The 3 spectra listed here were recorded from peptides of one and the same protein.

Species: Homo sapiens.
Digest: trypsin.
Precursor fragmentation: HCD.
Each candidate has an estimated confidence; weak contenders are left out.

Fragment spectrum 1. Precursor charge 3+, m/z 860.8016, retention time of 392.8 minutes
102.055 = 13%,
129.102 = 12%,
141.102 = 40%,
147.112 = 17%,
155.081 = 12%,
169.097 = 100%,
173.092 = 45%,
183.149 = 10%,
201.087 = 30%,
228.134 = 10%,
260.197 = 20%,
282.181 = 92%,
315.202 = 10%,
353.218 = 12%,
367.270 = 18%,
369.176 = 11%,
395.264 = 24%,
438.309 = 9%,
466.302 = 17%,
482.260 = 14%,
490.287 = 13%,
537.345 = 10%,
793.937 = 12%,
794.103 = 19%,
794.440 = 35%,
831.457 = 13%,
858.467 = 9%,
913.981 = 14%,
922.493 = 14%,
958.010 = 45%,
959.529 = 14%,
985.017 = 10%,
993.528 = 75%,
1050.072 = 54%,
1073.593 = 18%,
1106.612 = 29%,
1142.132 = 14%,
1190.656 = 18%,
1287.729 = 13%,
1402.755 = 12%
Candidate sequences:
- AEPALLAAQEALDTLNKNNLTELK (0.99)
Ion assignments:
- E immonium, 102.055
- y1-H2O, 129.102
- int PA-CO, 141.102
- y1, 147.112
- int PA, 169.097
- a2, 173.092
- b2, 201.087
- int LN, 228.134
- y2, 260.197
- int PAL, 282.181
- b4, 369.176
- int PALL, 395.264
- int PALLA, 466.302
- b5, 482.260
- y4, 490.287
- y14^2+, 793.937
- y22^3+, 794.103
- y22^3+ 13C, 794.440
- y7, 831.457
- y15^2+, 858.467
- y16-NH3^2+, 913.981
- y16^2+, 922.493
- y17^2+, 958.010
- y18-NH3^2+, 985.017
- y18^2+, 993.528
- y19^2+, 1050.072
- y9, 1073.593
- y20^2+, 1106.612
- y21^2+, 1142.132
- y22^2+, 1190.656
- y11, 1287.729
- y12, 1402.755

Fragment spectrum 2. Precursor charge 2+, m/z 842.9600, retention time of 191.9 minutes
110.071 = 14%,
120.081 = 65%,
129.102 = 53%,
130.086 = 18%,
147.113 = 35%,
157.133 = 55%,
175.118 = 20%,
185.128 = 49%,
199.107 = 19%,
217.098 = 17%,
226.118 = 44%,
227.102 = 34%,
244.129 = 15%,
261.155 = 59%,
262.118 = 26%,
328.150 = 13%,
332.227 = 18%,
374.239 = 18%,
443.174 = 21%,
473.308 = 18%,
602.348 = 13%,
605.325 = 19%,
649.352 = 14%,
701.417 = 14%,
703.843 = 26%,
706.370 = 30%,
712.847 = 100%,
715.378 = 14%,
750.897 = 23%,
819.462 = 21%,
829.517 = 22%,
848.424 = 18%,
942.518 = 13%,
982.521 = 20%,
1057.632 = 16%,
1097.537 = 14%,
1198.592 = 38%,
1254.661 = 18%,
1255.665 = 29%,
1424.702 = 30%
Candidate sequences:
- AIADQEEVKVEVINK (0.99)
Ion assignments:
- y1-H2O, 129.102
- y1-NH3, 130.086
- y1, 147.113
- a2, 157.133
- b2, 185.128
- y2-NH3, 244.129
- y2, 261.155
- y3, 374.239
- y4, 473.308
- y5, 602.348
- y11-NH3^2+, 649.352
- y6, 701.417
- y12-H2O^2+, 706.370
- y12^2+, 715.378
- y13^2+, 750.897
- y7, 829.517
- y9, 1057.632

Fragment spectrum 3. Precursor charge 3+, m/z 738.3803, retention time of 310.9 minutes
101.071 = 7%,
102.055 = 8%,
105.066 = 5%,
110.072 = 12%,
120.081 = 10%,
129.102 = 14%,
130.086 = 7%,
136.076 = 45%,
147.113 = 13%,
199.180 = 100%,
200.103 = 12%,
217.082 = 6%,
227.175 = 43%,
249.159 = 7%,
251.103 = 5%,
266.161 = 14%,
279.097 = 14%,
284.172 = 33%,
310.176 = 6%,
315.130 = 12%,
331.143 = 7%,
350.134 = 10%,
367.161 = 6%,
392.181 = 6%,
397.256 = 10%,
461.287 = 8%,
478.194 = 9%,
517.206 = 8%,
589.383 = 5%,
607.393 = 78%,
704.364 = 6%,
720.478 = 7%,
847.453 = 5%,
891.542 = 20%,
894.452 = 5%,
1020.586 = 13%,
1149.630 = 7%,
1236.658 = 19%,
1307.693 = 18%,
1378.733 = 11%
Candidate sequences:
- ILYDAQMAASEEGNIPLIHK (0.99)
Ion assignments:
- Q immonium, 101.071
- E immonium, 102.055
- H immonium, 110.072
- y1-H2O, 129.102
- y1-NH3, 130.086
- Y immonium, 136.076
- y1, 147.113
- a2, 199.180
- int AQ, 200.103
- int SE, 217.082
- b2, 227.175
- int YD-CO, 251.103
- y2-H2O, 266.161
- int YD, 279.097
- y2, 284.172
- int DAQ, 315.130
- int AQM, 331.143
- int YDA, 350.134
- int LYD, 392.181
- y3, 397.256
- int PLIH, 461.287
- int YDAQ, 478.194
- y5, 607.393
- b6, 704.364
- y6, 720.478
- y8, 891.542
- y9, 1020.586
- y10, 1149.630
- y11, 1236.658
- y12, 1307.693
- y13, 1378.733

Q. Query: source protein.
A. Dynein axonemal heavy chain 17 (DNAH17, Q9UFH2).